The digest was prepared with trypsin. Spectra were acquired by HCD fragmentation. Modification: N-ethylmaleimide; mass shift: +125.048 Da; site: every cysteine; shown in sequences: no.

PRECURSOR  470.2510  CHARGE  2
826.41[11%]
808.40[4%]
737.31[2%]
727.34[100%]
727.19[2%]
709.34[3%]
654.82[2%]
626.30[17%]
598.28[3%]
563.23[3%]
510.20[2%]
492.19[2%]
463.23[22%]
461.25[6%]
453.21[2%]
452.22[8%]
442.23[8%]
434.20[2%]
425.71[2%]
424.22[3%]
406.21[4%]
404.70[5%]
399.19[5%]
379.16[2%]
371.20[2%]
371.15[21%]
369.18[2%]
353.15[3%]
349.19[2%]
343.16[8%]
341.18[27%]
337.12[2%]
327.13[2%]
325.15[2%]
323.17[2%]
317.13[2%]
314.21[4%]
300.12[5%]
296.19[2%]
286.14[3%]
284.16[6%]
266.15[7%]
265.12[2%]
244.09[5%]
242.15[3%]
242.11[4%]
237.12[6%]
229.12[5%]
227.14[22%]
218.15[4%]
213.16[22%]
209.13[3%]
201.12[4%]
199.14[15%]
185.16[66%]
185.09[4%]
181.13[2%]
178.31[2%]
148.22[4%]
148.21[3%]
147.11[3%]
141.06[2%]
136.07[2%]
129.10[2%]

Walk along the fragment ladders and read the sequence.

The uncharged mass of the precursor at m/z 470.2510 (2+) is 938.487 Da.

y ladder, read from the C-terminal end, beginning with water plus a proton (19.018):
y1 147.11: +128.09 = K
y2 218.15: +71.04 = A
y3 349.19: +131.04 = M
y4 406.21: +57.02 = G
y5 463.23: +57.02 = G
y6 626.30: +163.07 = Y
y7 727.34: +101.04 = T
y8 826.41: +99.07 = V
From the final y ion to the whole peptide (MH+): 113.08 = L/I

We read the b series from the N-terminus, starting from a proton (1.007):
b2 213.16: +212.15 = a gap, perhaps L/I + V
b3 314.21: +101.05 = T

The peptide matched here is LVTYGGMAK; its mass is calculated as 938.490 Da. The mass differences alone cannot distinguish L from I.

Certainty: very strong
Peak identities:
129.10 y1-H2O
136.07 immonium Y
147.11 y1
185.16 a2
201.12 y2-NH3
213.16 b2
218.15 y2
237.12 internal TY-CO
265.12 internal TY
296.19 b3-H2O
314.21 b3
317.13 internal GGMA
349.19 y3
379.16 internal TYGG
404.70 y8-H2O++
406.21 y4
461.25 precursor-H2O++
463.23 y5
626.30 y6
709.34 y7-H2O
727.34 y7
808.40 y8-H2O
826.41 y8